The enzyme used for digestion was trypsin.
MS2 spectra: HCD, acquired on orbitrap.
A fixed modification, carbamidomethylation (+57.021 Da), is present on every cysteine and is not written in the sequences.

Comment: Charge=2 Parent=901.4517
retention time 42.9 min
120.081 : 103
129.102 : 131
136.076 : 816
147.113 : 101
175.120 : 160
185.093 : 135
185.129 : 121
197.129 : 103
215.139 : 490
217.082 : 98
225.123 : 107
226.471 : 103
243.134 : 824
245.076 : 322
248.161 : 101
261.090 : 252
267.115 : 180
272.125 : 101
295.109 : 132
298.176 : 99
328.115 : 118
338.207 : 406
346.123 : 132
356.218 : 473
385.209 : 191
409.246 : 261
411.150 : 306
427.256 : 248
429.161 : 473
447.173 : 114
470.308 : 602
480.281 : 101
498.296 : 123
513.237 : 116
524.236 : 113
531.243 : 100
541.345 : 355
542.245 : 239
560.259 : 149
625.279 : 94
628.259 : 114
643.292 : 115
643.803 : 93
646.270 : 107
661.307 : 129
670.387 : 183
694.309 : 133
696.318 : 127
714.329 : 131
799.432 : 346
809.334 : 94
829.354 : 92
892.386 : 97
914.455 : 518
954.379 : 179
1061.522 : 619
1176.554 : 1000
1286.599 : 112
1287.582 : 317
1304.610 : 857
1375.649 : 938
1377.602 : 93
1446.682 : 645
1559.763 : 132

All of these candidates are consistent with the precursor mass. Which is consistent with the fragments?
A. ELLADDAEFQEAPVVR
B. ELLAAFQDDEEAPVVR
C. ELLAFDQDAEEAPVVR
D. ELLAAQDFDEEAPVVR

Option D: ELLAAQDFDEEAPVVR.

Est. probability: 99%
What each peak is: 175.12 = y1, 470.31 = y4, 541.35 = y5, 670.39 = y6, 799.43 = y7, 914.46 = y8, 1061.52 = y9, 1176.55 = y10, 1304.61 = y11, 1375.65 = y12, 1446.68 = y13, 1559.76 = y14, 243.13 = b2, 356.22 = b3, 427.26 = b4, 498.30 = b5, 1286.60 = y11-H2O, 1287.58 = y11-NH3, 643.80 = y11-H2O++, 225.12 = b2-H2O, 338.21 = b3-H2O, 409.25 = b4-H2O, 480.28 = b5-H2O, 215.14 = a2, 185.13 = LA internal, 197.13 = PV internal, 217.08 = DE-CO internal, 245.08 = DE internal, 120.08 = F immonium